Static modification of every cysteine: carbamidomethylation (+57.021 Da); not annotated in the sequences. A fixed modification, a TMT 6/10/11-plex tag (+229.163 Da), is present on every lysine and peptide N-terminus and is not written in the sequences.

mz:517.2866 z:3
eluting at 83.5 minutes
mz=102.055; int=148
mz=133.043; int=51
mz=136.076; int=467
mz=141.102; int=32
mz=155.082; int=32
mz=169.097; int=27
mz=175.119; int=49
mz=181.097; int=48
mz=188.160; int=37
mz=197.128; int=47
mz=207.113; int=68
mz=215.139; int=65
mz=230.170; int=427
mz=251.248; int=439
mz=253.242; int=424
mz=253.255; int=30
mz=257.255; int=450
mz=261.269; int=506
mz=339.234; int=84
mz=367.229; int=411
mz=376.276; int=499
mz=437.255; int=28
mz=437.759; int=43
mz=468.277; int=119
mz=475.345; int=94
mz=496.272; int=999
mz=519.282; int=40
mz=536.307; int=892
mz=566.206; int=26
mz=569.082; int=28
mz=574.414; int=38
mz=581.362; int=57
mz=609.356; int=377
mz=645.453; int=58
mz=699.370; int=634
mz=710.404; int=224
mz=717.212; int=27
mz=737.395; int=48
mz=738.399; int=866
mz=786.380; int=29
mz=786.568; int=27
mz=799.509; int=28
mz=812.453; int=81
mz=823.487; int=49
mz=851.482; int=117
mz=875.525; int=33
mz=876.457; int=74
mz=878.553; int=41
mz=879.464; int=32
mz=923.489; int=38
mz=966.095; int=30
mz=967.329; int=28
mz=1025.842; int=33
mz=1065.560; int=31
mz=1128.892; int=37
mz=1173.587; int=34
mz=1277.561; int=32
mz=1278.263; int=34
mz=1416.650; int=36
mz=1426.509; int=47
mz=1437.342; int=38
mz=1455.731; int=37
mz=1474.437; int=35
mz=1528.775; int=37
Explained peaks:
  376.276 y1 +K
  536.307 y2 +C
  699.370 y3 +Y
  812.453 y4 +I
  367.229 b1 +H
  496.272 b2 +E
  609.356 b3 +I
  738.399 b4 +E
  851.482 b5 +I
  519.282 y2-NH3
  923.489 y5-H2O
  339.234 a1
  468.277 a2
  581.362 a3
  710.404 a4
  823.487 a5
  102.055 imm E
  133.043 imm C(cam)
  136.076 imm Y
  230.170 whole tag
Possible identities: {"HEIEIYCK": "99%"}
Modified residues: only the fixed ones
Elemental formula: C64[13C]8H114N14[15N]2O19S
Precursor mass error: +0.2 ppm
Explained intensity: 66%
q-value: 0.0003
Protein match: Cysteine and glycine-rich protein (MGAL_10B051568, A0A8B6HEV7)
Residues: 158-165
Taxon: Mytilus galloprovincialis
Observed mass: 1548.838 Da

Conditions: Taxon: Mytilus galloprovincialis. Experimental condition: run type: fraction series; material: gills; mixed conditions: control, solvent control (acetone) and TDCPP 10 µg/L at 7 and 28 days; extract: high pH reversed-phase peptide fraction; fraction: fraction 4. Protease: trypsin. Data were collected on LTQ Orbitrap Elite.